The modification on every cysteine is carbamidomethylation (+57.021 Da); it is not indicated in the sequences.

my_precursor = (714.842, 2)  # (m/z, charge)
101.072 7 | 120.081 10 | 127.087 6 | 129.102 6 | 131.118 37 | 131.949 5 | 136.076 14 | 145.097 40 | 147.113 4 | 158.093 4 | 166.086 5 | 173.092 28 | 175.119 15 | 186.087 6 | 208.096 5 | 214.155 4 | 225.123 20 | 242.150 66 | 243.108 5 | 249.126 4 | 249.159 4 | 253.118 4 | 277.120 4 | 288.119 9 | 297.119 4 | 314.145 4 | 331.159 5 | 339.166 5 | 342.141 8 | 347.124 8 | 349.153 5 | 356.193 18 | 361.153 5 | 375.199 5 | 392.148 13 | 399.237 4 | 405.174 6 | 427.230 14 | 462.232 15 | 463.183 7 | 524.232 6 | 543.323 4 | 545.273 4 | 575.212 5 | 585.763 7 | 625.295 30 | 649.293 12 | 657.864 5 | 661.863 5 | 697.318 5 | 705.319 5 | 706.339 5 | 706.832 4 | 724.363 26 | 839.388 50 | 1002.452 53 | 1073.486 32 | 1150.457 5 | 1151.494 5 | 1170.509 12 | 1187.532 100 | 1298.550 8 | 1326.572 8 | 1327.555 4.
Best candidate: LQNAYDVYSAER
ID confidence: very strong, 99%
Molecular formula: C62H93N17O22 | Monoisotopic mass: 1427.6681 Da | Share of listed intensity explained: 64% | Backbone bonds with an ion: 9 of 11 | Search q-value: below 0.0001 | Precursor neutral mass: 1427.669 Da
Interpreted peaks:
101.07,imm. Q
136.08,imm. Y
158.09,y1-NH3
175.12,y1
186.09,internal-NA
214.16,a2
225.12,b2-NH3
242.15,b2
243.11,internal-QN
288.12,internal-SAE
314.15,internal-QNA
339.17,b3-NH3
349.15,internal-NAY
356.19,b3
375.20,y3
399.24,a4
427.23,b4
462.23,y4
625.30,y5
649.29,y11-H2O²⁺
705.32,b6
724.36,y6
839.39,y7
1002.45,y8
1073.49,y9
1170.51,y10-NH3
1187.53,y10

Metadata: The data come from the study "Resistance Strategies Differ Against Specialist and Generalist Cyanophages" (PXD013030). Sample conditions: organism: Synechococcus; treatment: cyanophage infection. Digestion protease: trypsin. Acquired on Q Exactive with HCD.